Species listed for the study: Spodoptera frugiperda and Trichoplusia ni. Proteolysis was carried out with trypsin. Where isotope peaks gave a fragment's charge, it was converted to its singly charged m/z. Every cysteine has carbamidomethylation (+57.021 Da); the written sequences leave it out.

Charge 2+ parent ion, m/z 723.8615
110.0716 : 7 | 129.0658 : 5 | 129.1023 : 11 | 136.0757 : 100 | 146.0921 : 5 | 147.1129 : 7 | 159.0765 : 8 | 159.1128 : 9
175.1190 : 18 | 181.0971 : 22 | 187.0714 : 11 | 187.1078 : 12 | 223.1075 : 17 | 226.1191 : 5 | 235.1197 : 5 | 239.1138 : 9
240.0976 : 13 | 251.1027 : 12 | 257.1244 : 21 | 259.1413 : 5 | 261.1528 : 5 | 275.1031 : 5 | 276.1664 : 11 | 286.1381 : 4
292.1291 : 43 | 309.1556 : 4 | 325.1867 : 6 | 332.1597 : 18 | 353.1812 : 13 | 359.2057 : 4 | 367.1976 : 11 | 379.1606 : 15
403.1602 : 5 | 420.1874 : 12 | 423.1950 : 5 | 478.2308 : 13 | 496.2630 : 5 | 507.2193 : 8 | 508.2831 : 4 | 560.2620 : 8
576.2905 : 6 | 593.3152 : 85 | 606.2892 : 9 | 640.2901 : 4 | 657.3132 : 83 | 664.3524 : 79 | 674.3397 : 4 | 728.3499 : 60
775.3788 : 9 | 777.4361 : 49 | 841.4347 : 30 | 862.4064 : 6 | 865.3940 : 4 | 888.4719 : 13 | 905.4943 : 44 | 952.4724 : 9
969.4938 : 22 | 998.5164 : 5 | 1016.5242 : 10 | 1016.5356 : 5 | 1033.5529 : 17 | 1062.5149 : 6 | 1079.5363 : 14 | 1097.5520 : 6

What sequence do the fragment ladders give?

Precursor m/z = 723.8615, charge = 2+, neutral mass = 1445.708 Da.

y ladder from the C-terminus, baseline water + proton = 19.018:
y1 175.1190: +156.1012 = R
y2 276.1664: +101.0474 = T
y4 560.2620: +284.0956 = a mass that would fit H + M(+15.99)
y5 657.3132: +97.0512 = P
y6 728.3499: +71.0367 = A
y7 841.4347: +113.0848 = L/I
y8 969.4938: +128.0591 = Q
y9 1097.5520: +128.0582 = Q
Delta (MH+ - last y): 349.16 = a stretch of undetermined residues

b ladder, read from the N-terminal end, beginning with a proton (1.007):
b2 187.1078: +186.1005 = a mass that would fit S + V
b4 478.2308: +291.1230 = a mass that would fit Q + Y
b5 606.2892: +128.0584 = Q

The complement of y 1097.5520 lies 163.06 from b 187.1078: Y

Result: <186.1005>YQQLAP<284.0956>TR, incomplete where a mass is shown. Leu and Ile weigh the same, so both are written L.

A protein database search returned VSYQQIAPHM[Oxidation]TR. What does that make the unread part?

186.1005 = VS (calculated 186.100)
284.0956 = HM[Oxidation] (calculated 284.094)
The whole peptide comes to 1445.709 Da, against 1445.708 measured.

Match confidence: confident
Ions assigned:
immonium H	110.0716
immonium Y	136.0757
a(2)	159.1128
y(1)	175.1190
b(2)	187.1078
int. SY-CO	223.1075
int. PH	235.1197
int. SY	251.1027
int. QQ	257.1244
y(2)-NH3	259.1413
y(2)	276.1664
int. YQ	292.1291
b(3)-H2O	332.1597
y(3)-CH4SO	359.2057
int. SYQ	379.1606
int. YQQ	420.1874
b(4)	478.2308
y(4)-CH4SO	496.2630
int. SYQQ	507.2193
y(4)	560.2620
y(5)-CH4SO	593.3152
b(5)	606.2892
y(5)-NH3	640.2901
y(5)	657.3132
y(6)-CH4SO	664.3524
y(6)	728.3499
y(7)-CH4SO	777.4361
y(7)	841.4347
y(8)-CH4SO	905.4943
y(8)-NH3	952.4724
y(8)	969.4938
y(9)-CH4SO	1033.5529
y(9)-H2O	1079.5363
y(9)	1097.5520